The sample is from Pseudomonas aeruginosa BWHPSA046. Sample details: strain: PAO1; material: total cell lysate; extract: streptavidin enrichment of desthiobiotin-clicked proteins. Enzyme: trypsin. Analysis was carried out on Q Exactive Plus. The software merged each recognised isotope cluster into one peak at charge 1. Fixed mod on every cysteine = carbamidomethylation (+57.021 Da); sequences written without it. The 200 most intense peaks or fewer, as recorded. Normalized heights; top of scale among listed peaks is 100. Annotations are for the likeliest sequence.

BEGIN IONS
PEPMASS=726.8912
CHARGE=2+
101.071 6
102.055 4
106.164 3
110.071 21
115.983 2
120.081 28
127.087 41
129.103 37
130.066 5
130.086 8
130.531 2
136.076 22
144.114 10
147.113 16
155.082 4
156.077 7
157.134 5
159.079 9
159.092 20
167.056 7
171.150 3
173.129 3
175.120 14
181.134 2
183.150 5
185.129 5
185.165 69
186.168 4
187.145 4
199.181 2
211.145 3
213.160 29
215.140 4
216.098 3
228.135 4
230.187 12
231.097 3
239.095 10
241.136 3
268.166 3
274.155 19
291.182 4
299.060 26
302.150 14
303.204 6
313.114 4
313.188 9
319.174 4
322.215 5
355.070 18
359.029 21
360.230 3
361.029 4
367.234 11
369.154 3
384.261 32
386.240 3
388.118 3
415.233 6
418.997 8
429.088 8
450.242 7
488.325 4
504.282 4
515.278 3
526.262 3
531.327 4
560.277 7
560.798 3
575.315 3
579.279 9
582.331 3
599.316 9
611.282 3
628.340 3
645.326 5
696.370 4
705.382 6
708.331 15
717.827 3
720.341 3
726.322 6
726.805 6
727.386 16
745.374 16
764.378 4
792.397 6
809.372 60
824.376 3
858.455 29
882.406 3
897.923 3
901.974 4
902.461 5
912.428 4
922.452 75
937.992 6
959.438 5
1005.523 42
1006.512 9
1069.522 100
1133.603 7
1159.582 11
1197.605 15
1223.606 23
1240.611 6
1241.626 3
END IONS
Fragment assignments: imm E 102.055 | imm F 120.081 | y1-H2O 129.103 | y1-NH3 130.086 | y1 147.113 | a2 185.165 | a2 iso1 186.168 | int LT-CO 187.145 | b2 213.160 | int LT 215.140 | int TE 231.097 | int K[Carbamyl]F-CO 291.182 | y3 303.204 | int K[Carbamyl]F 319.174 | b3-NH3 367.234 | b3 384.261 | y4-CH4SO 386.240 | y4 450.242 | y9-H2O++ 526.262 | b4 531.327 | y5 579.279 | b11-NH3++ 645.326 | y6 708.331 | y7-CH4SO 745.374 | y7 809.372 | y8-CH4SO 858.455 | y8 922.452 | y9-CH4SO 1005.523 | y9 1069.522 | y10-NH3 1223.606 | y10 1240.611
Candidate: VIK[Carbamyl]FLTEEM[Oxidation]GVK [90%]
Calculated monoisotopic mass: 1451.7694 Da | Explained intensity: 54% | Backbone bonds with an ion: 9 of 11 | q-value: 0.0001 | Protein: Isocitrate dehydrogenase [NADP] (icd, Q02NB5) | Taxon: Pseudomonas aeruginosa | Precursor neutral mass: 1451.768 Da | Residues the ladder does not order: V1-I2, G10-V11